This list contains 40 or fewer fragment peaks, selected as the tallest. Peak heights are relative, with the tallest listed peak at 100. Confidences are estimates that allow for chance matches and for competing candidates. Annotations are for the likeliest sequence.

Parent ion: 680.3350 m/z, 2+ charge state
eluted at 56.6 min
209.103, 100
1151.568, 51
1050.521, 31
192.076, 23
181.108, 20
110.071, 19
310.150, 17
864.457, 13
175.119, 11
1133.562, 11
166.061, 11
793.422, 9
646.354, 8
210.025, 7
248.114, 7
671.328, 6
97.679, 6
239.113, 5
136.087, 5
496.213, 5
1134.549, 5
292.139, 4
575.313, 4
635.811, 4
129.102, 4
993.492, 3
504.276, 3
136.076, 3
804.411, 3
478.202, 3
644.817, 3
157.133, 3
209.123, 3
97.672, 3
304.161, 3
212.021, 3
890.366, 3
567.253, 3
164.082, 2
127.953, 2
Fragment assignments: 110.071: immonium H, 175.119: y1+, 181.108: a2+, 209.103: b2+, 239.113: internal-HT, 292.139: b3-H2O+, 304.161: y2+, 310.150: b3+, 478.202: b5-H2O+, 496.213: b5+, 504.276: y4+, 567.253: b6+, 575.313: y5+, 635.811: y12-H2O++, 644.817: y12++, 646.354: y6+, 671.328: parent-H2O++, 793.422: y7+, 864.457: y8+, 993.492: y9+, 1050.521: y10+, 1133.562: y11-H2O+, 1134.549: y11-NH3+, 1151.568: y11+
Potential peptides:
* AHTGEAFAATVER - 0.99
Modifications: none
Calculated mass: 1358.6579 Da
Error: -1.8 ppm
Matched intensity: 80%
Bonds covered: 11 of 12
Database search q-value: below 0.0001
Source protein: Uncharacterized protein (LtaPh_1500700, A0A640KBX9)
Protein's organism: Leishmania tarentolae
Precursor neutral mass: 1358.655 Da
Order not shown by the fragments: T10-V11

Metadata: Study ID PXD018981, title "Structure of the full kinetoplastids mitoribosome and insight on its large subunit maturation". Species in the dataset: Leishmania tarentolae and Trypanosoma cruzi cruzi. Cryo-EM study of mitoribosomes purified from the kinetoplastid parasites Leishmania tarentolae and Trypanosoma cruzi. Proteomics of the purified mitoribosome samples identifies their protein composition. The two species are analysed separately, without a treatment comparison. Digestion protease: trypsin. Fragmentation: HCD; instrument: Q Exactive.